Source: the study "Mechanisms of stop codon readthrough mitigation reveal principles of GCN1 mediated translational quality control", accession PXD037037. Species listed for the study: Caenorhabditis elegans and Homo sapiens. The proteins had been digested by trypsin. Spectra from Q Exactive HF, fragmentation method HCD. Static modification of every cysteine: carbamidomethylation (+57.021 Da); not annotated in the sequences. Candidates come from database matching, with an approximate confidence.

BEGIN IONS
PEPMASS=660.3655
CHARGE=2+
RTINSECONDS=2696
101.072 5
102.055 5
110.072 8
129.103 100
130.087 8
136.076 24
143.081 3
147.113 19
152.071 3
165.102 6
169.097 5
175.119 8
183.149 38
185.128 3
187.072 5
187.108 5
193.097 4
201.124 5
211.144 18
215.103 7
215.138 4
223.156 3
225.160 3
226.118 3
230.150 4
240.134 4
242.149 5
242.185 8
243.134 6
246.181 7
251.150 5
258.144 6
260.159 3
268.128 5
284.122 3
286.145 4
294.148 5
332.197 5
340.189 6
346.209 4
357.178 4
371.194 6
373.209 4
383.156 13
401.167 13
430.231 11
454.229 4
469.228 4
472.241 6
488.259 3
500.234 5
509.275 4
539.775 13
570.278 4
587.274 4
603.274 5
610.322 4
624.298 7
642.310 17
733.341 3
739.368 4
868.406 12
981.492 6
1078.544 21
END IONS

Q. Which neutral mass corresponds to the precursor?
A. It is 1318.716 Da, since (m/z − 1.00728) × 2 gives that value.

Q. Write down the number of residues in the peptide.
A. Length: 11 residues.

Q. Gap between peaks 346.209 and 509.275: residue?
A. A difference of 163.066 is observed; it matches tyrosine (Y), residue mass 163.063.

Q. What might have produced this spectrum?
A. LKPIEETYAQK, probability 99%

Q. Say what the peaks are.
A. 101.072 [immonium Q]; 102.055 [immonium E]; 129.103 [y1-H2O]; 130.087 [y1-NH3]; 136.076 [immonium Y]; 147.113 [y1]; 225.160 [b2-NH3]; 242.185 [b2]; 258.144 [y2-NH3]; 340.189 [internal PIE]; 346.209 [y3]; 469.228 [internal PIEE]; 509.275 [y4]; 539.775 [y9^2]; 570.278 [internal PIEET]; 610.322 [y5]; 733.341 [internal PIEETY]; 739.368 [y6]; 868.406 [y7]; 981.492 [y8]; 1078.544 [y9]

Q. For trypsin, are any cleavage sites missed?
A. No.

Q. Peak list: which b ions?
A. b2.

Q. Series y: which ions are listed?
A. y1, y3, y4, y5, y6, y7, y8 and y9.